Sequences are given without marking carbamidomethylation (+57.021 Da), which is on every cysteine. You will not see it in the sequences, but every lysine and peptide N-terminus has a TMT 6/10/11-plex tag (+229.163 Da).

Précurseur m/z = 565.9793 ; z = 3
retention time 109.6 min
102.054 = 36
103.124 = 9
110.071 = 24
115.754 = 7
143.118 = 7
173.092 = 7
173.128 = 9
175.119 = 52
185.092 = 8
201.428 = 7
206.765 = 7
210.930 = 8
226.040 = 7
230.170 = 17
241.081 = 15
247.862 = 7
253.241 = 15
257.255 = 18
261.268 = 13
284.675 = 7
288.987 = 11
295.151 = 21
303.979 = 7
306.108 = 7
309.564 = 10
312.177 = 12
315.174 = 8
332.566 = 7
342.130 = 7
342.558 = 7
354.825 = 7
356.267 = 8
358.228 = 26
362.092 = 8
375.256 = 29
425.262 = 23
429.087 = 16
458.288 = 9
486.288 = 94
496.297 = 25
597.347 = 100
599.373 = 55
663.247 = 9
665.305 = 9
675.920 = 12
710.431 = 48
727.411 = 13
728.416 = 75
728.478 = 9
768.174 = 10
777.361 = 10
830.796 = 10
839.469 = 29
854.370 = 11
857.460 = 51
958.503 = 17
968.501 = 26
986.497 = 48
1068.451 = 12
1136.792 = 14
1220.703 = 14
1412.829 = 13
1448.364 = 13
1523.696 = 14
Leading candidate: QQLEEEITAIHR
Certainty: firm
Formula: C70[13C]4H123N20[15N]O24
Theoretical neutral mass: 1694.9154 Da
Mass error: +0.4 ppm
Matched intensity: 62%
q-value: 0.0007
Species: Mytilus galloprovincialis
Fragment ions:
102.054  imm. E
110.071  imm. H
173.092  int(TA)
175.119  y1
230.170  whole tag
295.151  y2-NH3
312.177  y2
358.228  b1
425.262  y3
458.288  a2
486.288  b2
496.297  y4
597.347  y5
599.373  b3
710.431  y6
728.416  b4
839.469  y7
857.460  b5
958.503  a6
986.497  b6

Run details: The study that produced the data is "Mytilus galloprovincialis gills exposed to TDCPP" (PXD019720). The material is from Mytilus galloprovincialis. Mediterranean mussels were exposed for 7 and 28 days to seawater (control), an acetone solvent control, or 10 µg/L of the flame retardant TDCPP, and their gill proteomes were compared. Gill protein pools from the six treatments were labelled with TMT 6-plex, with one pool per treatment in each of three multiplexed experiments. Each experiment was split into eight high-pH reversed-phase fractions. Experimental condition: run type: fraction series; material: gills; mixed conditions: control, solvent control (acetone) and TDCPP 10 µg/L at 7 and 28 days; extract: high pH reversed-phase peptide fraction; fraction: fraction 1. Protease for the digest: trypsin. Instrument = LTQ Orbitrap Elite.